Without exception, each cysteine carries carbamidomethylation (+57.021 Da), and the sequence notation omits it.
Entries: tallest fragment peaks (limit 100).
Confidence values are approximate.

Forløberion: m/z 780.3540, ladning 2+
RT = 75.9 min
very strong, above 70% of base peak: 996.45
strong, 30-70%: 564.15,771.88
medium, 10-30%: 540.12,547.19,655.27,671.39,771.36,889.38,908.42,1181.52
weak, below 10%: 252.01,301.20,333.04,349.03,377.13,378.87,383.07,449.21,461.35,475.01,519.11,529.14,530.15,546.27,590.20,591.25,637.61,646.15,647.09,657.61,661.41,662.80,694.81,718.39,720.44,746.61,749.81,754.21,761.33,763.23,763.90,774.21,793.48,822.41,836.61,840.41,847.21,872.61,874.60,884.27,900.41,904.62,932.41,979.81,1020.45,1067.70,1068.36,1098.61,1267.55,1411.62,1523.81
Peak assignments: 377.13 y3 | 540.12 y4 | 546.27 b5-H2O | 547.19 b5-NH3 | 564.15 b5 | 655.27 y11++ | 661.41 b6 | 671.39 y5 | 771.36 precursor-H2O++ | 774.21 b7 | 889.38 b8 | 996.45 y8 | 1020.45 b9 | 1181.52 y10 | 1267.55 b11-NH3
ID: YSQNAPLDMYTEK
Confidence in the match: firm, 99%
Other possibilities: none found
Mods: none | Formula: C68H102N16O24S | Bonds covered: 8 of 12 | Organism: Desulfococcus multivorans | Observed mass: 1558.693 Da

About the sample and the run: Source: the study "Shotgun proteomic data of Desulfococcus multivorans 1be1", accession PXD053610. Species of origin: Desulfococcus multivorans DSM 2059. Proteogenomic study of how Desulfobacteraceae sulfate-reducing bacteria achieve nutritional versatility. Desulfococcus multivorans 1be1 was grown on many single substrates (17 conditions), and whole-cell soluble proteomes from three biological replicates per substrate were profiled by shotgun LC-MS/MS to find substrate-specific and constitutive proteins. Enzyme used for proteolysis: trypsin. The data come from Bruker Daltonics amaZon series. The fragment scans are low resolution (about ±0.5 m/z).